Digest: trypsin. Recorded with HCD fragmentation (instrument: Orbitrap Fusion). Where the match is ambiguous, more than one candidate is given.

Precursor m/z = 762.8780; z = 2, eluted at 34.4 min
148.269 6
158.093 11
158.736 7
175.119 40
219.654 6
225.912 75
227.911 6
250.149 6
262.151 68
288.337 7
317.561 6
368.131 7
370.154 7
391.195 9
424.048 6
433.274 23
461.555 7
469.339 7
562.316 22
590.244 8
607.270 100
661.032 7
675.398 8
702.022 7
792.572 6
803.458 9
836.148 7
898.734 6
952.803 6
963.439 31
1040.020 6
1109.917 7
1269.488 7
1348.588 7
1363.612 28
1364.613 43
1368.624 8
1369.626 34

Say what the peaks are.
y1-17	158.093
y1	175.119
y2	262.151
y3	391.195
b1	433.274
b2	562.316
y5-17	590.244
y5	607.270
b3	675.398
b4	803.458
y8	963.439

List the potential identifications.
[TMTpro]-QELQDSEESR (99%)

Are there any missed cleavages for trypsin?
No missed cleavages.

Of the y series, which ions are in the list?
y1, y2, y3, y5 and y8.

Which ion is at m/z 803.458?
That peak, m/z 803.458, is b4: the first 4 residues (QELQ), charge 1+.